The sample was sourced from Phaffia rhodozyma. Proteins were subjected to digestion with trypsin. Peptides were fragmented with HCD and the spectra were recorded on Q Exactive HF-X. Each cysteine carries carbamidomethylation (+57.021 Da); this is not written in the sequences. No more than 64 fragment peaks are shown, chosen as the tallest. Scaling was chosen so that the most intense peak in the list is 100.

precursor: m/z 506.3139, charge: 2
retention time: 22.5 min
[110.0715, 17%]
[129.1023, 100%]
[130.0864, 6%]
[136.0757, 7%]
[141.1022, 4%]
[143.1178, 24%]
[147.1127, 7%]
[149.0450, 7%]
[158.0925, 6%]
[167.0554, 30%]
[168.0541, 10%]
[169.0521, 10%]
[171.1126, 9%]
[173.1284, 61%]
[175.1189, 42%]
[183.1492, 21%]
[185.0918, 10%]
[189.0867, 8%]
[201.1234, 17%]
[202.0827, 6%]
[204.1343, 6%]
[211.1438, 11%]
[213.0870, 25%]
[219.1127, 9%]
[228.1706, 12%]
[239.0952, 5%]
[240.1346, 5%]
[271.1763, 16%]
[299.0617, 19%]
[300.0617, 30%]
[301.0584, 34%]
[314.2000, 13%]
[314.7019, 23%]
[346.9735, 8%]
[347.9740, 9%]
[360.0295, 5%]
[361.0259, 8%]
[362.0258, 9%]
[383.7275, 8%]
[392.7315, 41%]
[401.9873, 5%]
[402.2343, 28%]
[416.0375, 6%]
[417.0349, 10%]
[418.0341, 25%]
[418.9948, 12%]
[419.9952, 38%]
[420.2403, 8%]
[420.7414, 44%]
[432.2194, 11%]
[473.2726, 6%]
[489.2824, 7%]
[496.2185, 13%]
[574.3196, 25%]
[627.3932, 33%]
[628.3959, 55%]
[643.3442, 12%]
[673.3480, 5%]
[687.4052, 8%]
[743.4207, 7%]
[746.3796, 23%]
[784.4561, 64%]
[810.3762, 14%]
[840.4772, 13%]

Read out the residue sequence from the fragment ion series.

A precursor at m/z 506.3139 with charge 2+ means a neutral mass of 1010.613 Da.

Stepping through the y ions from the C-terminus, beginning from water plus a proton (19.018):
y1 147.1127: +128.0949 = K
y2 204.1343: +57.0216 = G
y4 402.2343: +198.1000 = perhaps P + T (order unknown)
y5 473.2726: +71.0383 = A
y6 574.3196: +101.0470 = T
y7 687.4052: +113.0856 = L/I
y8 784.4561: +97.0509 = P
MH+ exceeds the last y ion by 227.16, corresponding to perhaps K + V (order unknown)

Putting the steps together: {227.16}PLTA{198.1000}GK. This is not a full sequence. Each L may be isoleucine.

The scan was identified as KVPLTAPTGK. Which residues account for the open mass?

- KV: calculated 227.163, observed 227.16
- PT: calculated 198.100, observed 198.1000
Calculated mass 1010.612 Da; observed 1010.613 Da.

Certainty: 99%
Annotated peaks:
- y1-H2O, 129.1023
- y1-NH3, 130.0864
- y1, 147.1127
- y2, 204.1343
- b2-NH3, 211.1438
- b2, 228.1706
- y8-H2O^2, 383.7275
- y8^2, 392.7315
- y4, 402.2343
- y5, 473.2726
- y6, 574.3196
- y7, 687.4052
- y8, 784.4561